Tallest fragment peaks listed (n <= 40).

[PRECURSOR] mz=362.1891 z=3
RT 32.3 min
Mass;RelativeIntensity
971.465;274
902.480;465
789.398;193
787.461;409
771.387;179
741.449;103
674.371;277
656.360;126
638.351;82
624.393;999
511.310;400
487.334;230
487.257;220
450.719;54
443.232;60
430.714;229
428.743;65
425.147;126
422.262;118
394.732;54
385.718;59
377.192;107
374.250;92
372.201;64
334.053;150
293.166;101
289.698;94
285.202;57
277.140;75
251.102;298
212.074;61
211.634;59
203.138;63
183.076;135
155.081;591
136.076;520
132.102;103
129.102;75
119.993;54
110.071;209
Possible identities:
#1 (pyro)-QADYHRKAL (prob. 99%)
Formula: C48H73N15O14
Theoretical neutral mass: 1083.5461 Da
Precursor mass error: -0.6 ppm
Intensity explained: 53%
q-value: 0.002
Source protein: Rho GTPase-activating protein 17 (ARHGAP17, Q68EM7)
Taxon: Homo sapiens
Neutral mass: 1083.545 Da
Fragment ions: immonium H = 110.071 | y1 = 132.102 | immonium Y = 136.076 | a2 = 155.081 | b2 = 183.076 | y2 = 203.138 | int. RK = 285.202 | y6-NH3(2+) = 385.718 | int. HRK = 422.262 | y7-NH3(2+) = 443.232 | y4 = 487.334 | y5 = 624.393 | y6 = 787.461 | y7 = 902.480

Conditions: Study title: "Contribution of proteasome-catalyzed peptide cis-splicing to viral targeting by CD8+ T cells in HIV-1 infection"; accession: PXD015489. The sample comes from Homo sapiens. Experimental condition: strain: CD4.221 HLA-C*03:03 transfectant; material: B cell line cells; treatment: HIV-1 NL4-3 infection; extract: HLA class I-bound peptides (W6/32 immunoprecipitation). No protease was used to prepare these peptides. Acquisition instrument: Orbitrap Fusion Lumos.